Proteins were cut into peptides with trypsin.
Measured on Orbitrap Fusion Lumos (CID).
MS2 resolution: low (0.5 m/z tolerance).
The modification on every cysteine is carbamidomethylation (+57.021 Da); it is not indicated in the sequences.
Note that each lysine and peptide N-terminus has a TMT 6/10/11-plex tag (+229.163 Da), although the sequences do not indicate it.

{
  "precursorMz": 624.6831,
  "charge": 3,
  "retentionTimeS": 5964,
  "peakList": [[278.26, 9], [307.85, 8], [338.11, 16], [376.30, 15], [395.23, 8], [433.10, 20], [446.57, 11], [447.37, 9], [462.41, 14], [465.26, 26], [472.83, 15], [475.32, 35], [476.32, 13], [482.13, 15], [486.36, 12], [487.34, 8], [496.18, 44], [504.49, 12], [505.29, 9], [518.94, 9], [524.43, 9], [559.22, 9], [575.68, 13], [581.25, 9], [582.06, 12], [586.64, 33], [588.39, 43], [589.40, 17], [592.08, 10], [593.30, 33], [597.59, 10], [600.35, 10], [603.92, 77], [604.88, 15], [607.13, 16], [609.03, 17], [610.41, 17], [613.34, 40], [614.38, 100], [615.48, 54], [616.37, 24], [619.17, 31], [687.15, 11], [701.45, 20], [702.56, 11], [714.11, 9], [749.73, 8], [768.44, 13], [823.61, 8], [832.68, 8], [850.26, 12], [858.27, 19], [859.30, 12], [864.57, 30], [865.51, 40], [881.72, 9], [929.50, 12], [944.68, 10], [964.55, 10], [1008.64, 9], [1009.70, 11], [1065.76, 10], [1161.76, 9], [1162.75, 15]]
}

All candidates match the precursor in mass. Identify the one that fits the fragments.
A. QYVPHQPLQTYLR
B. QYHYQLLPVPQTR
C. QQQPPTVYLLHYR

C
b and y ions matched to peaks: 0 for A, 4 for B and 12 for C.

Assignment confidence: 99%
Peak annotations: 338.11 -> y2+; 433.10 -> y6++; 475.32 -> y3+; 476.32 -> y3+ iso1; 486.36 -> b2+; 586.64 -> b8++; 588.39 -> y4+; 589.40 -> y4+ iso1; 614.38 -> b3+; 701.45 -> y5+; 702.56 -> y5+ iso1; 864.57 -> y6+; 1008.64 -> b7+; 1161.76 -> y9+